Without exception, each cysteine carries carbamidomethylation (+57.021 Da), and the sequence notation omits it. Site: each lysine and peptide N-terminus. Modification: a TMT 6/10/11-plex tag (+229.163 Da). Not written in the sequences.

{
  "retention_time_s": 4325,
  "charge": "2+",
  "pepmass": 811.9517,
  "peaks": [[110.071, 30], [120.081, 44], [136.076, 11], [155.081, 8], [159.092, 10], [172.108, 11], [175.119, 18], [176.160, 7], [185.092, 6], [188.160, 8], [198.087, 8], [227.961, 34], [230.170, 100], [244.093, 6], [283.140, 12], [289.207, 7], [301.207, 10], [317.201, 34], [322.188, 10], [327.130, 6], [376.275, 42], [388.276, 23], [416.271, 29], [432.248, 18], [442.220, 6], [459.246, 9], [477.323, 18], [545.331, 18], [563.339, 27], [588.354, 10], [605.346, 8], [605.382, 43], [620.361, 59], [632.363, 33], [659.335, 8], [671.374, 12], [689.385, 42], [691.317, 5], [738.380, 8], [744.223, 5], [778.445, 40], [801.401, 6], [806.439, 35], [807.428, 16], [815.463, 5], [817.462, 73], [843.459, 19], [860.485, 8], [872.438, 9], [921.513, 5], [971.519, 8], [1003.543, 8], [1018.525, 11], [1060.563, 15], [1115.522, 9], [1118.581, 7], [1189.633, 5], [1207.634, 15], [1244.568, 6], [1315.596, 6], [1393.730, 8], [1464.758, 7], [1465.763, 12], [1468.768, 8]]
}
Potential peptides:
1. SVFGWPDQTK (99%)
Formula: C70[13C]8H117N15[15N]2O20
Error: +1.1 ppm
Bond coverage: 8 of 9
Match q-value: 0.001
Peptide ends: one end was not made by the enzyme
Residues the ladder does not order: P6-D7
Fragment annotation: 376.275 is y1, 477.323 is y2, 605.382 is y3, 817.462 is y5, 1003.543 is y6, 1060.563 is y7, 1207.634 is y8, 317.201 is b1, 416.271 is b2, 563.339 is b3, 620.361 is b4, 806.439 is b5, 1018.525 is b7, 588.354 is y3-NH3, 545.331 is b3-H2O, 289.207 is a1, 388.276 is a2, 778.445 is a5, 244.093 is int(DQ), 120.081 is imm. F, 159.092 is imm. W, 230.170 is intact tag

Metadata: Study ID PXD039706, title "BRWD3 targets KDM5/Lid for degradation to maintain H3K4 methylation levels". The analysed material came from Drosophila melanogaster. Experimental condition: material: embryos; time: 18-24 h after egg laying; extract: anti-HA immunoprecipitation; mixed conditions: BRWD3-HA IP and Oregon-R control IP, 3 replicates each. Digestion of the proteins employed trypsin. The peptide ions were fragmented by HCD; the mass spectrometer was Orbitrap Fusion.